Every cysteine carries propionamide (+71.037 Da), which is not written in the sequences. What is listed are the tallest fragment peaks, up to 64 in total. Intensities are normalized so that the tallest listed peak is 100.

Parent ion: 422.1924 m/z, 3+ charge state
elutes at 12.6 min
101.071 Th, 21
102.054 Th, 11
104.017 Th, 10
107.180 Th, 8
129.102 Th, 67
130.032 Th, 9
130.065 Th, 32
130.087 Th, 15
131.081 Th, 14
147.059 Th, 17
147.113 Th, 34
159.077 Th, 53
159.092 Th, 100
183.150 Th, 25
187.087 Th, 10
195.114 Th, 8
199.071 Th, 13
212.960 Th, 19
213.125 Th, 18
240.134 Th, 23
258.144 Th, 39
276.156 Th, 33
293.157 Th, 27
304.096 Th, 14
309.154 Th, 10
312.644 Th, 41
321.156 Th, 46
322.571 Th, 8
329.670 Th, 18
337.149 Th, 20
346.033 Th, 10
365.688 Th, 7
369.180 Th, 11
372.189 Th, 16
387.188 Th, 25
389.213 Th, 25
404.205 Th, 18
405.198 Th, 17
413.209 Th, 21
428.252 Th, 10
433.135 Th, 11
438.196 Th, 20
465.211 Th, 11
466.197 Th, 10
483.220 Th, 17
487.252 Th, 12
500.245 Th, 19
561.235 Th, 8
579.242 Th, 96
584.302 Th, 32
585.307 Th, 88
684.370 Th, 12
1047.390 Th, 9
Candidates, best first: {"KENQWCEEK": "99%"}
Modified residues: only the fixed ones
Theoretical neutral mass: 1263.5554 Da
Error: -0.0 ppm
Measured neutral mass: 1263.555 Da
Stretches of unproven order: K1-E2
Assignments:
101.071 → Imm-Q
102.054 → Imm-E
129.102 → y1-H2O
130.087 → y1-NH3
147.113 → y1
159.092 → Imm-W
240.134 → b2-H2O
258.144 → b2
276.156 → y2
372.189 → b3
387.188 → y3-H2O
405.198 → y3
438.196 → y6-H2O++
483.220 → b4-NH3
500.245 → b4
561.235 → y4-H2O
579.242 → y4

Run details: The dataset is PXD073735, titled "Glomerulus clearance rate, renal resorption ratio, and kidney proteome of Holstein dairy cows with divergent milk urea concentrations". Species sampled: Bos taurus. Sample conditions: strain: German Holstein; material: kidney cortex and medulla; medium: total mixed ration, 15% crude protein. Digestion enzyme: trypsin. The data come from Q Exactive HF.